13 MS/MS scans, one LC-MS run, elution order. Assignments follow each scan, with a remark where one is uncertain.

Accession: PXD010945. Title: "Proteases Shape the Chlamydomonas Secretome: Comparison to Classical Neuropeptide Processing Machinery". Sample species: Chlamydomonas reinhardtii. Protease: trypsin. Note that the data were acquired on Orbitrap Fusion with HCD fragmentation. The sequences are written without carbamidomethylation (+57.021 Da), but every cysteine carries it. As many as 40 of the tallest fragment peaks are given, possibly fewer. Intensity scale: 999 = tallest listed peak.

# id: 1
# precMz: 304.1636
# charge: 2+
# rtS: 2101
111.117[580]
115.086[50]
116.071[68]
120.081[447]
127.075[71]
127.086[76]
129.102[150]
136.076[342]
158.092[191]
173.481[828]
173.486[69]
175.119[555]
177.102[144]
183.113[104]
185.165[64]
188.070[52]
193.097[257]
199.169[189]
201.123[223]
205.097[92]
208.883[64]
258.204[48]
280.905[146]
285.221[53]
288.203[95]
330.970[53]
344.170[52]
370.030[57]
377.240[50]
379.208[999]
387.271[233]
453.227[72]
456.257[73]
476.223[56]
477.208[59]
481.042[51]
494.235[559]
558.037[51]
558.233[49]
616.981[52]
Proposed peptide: unidentified

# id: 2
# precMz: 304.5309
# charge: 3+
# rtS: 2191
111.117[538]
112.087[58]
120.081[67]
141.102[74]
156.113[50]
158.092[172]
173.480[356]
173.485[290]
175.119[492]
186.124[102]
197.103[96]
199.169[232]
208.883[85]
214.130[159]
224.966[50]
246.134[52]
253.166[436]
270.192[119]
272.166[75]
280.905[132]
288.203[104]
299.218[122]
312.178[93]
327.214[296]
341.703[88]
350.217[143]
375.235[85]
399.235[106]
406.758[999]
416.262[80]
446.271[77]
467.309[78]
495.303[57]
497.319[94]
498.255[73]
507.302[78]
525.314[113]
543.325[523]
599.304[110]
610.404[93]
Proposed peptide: VLRPASLR
Chance of being right: 0.99
Identified fragments: 406.758 (y7 2+), 543.325 (y5), 175.119 (y1), 158.092 (y1-NH3), 350.217 (y6 2+), 270.192 (y2-H2O), 525.314 (y5-H2O), 288.203 (y2), 341.703 (y6-NH3 2+), 375.235 (y3), 446.271 (y4), 272.166 (y5 2+), 112.087 (imm. R-NH3)

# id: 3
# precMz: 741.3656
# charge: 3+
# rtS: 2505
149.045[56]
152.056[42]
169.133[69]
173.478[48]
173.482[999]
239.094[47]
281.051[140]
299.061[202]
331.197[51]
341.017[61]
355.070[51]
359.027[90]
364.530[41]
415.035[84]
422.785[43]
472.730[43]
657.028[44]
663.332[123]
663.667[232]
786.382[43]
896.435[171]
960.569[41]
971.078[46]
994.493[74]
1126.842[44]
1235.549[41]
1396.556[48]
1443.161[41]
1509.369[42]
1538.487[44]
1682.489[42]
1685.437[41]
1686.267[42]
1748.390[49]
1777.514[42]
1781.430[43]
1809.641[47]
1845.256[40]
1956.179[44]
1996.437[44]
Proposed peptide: YAPVSDTNRPPGSVPTDHPSK
Chance of being right: 0.60
Identified fragments: 663.667 (y19 3+ isotope), 896.435 (y17 2+), 663.332 (y19 3+), 994.493 (y19 2+), 331.197 (y3)

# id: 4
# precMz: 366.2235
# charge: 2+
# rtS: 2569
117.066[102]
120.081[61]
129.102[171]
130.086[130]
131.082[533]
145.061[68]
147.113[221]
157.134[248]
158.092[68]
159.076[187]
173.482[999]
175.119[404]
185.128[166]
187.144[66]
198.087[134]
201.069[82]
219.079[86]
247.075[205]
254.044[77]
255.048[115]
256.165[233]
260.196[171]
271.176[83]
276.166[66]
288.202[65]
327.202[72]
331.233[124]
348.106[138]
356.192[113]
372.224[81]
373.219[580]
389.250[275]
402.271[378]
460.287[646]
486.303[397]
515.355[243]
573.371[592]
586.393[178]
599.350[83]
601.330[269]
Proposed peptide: unidentified

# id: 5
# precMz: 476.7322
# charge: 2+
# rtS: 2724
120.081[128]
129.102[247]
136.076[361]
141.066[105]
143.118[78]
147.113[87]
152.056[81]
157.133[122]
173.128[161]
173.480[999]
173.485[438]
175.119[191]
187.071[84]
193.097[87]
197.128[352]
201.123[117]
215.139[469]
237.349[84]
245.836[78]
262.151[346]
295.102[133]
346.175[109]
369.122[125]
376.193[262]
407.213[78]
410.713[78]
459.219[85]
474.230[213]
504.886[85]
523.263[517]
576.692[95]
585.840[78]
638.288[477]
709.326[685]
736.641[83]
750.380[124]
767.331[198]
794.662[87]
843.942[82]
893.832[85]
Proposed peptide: no reliable match

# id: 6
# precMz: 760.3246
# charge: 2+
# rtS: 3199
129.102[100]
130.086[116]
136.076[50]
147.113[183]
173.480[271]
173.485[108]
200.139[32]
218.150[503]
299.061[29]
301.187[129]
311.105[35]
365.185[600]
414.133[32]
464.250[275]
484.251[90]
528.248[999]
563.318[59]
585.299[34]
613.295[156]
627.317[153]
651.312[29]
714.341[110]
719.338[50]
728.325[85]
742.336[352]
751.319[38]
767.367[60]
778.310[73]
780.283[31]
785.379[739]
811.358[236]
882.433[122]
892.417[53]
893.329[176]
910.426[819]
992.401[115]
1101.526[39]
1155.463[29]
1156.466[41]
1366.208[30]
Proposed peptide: not identified

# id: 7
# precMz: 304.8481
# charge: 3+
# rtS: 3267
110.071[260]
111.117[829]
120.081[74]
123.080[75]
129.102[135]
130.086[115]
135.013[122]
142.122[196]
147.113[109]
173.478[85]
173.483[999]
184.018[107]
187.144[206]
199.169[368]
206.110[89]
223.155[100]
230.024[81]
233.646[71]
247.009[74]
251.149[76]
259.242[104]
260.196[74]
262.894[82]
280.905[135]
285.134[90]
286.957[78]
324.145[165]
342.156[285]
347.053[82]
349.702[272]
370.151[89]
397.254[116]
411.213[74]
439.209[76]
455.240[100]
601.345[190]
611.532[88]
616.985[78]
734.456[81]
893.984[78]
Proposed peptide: ITPGFHLK
Chance of being right: 0.95
Identified fragments: 342.156 (internal-GFH), 349.702 (y6 2+), 110.071 (imm. H), 187.144 (a2), 601.345 (y5), 129.102 (y1-H2O), 397.254 (y3), 130.086 (y1-NH3), 147.113 (y1), 455.240 (internal-GFHL), 439.209 (internal-PGFH), 260.196 (y2), 120.081 (imm. F)

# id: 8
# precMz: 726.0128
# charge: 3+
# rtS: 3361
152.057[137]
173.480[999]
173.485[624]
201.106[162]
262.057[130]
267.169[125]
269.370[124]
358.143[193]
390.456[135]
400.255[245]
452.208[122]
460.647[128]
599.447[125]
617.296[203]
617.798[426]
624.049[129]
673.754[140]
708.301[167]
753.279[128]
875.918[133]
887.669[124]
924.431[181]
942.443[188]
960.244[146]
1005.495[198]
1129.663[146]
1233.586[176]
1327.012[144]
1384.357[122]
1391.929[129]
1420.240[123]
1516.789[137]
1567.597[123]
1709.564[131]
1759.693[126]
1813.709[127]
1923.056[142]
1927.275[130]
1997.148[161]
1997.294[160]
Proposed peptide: none found

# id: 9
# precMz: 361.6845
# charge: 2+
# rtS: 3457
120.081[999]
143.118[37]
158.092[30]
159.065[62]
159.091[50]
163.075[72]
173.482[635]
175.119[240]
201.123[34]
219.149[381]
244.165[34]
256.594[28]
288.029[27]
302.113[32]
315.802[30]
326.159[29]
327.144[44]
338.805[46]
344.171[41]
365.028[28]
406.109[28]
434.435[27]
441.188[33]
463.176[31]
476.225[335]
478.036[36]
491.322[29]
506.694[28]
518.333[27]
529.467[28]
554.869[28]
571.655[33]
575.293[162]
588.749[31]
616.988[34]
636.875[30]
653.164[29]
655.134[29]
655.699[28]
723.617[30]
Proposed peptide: no reliable match

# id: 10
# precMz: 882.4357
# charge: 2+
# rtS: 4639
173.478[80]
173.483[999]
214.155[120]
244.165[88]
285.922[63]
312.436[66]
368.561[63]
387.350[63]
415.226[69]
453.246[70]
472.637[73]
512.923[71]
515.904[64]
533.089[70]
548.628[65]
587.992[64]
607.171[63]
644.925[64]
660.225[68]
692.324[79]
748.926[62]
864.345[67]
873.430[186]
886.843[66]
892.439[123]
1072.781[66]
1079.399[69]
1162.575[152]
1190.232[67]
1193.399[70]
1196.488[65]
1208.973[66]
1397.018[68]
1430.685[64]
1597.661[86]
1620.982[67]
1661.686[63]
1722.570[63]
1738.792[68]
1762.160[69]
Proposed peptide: unknown

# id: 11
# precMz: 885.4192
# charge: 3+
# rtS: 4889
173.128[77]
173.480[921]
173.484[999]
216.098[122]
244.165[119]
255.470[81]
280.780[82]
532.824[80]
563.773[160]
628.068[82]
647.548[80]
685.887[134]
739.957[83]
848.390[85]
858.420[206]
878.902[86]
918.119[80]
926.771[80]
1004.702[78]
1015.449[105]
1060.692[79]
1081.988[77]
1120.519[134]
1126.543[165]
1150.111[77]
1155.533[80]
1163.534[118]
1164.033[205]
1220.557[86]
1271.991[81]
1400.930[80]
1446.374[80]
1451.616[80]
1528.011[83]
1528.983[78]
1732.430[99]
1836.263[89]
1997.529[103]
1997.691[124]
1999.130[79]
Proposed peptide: LSQSPLCNHLFCAPGNPGTETEPK
Chance of being right: 0.60
Identified fragments: 858.420 (y8), 1164.033 (y21 2+ isotope), 1126.543 (y11), 563.773 (y11 2+), 244.165 (y2), 1163.534 (y21 2+), 173.128 (a2), 1081.988 (b20-H2O 2+)

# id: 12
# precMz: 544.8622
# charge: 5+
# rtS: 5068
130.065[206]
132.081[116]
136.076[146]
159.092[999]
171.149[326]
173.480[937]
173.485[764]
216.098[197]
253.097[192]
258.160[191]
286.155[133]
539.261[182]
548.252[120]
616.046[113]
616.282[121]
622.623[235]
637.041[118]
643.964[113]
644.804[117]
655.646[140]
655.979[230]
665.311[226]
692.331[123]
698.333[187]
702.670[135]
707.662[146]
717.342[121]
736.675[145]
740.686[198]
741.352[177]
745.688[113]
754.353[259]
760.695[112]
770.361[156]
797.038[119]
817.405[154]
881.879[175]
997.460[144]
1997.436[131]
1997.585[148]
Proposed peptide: none found

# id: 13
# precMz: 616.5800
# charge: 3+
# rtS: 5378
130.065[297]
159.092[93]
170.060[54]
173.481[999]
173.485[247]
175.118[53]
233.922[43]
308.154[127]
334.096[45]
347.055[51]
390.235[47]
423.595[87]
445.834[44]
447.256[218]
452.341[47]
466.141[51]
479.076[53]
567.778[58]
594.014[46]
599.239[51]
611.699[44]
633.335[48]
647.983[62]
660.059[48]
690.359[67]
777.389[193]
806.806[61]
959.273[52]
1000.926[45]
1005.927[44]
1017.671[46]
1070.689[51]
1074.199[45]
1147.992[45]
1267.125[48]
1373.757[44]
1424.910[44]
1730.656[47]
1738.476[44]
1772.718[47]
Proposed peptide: no confident match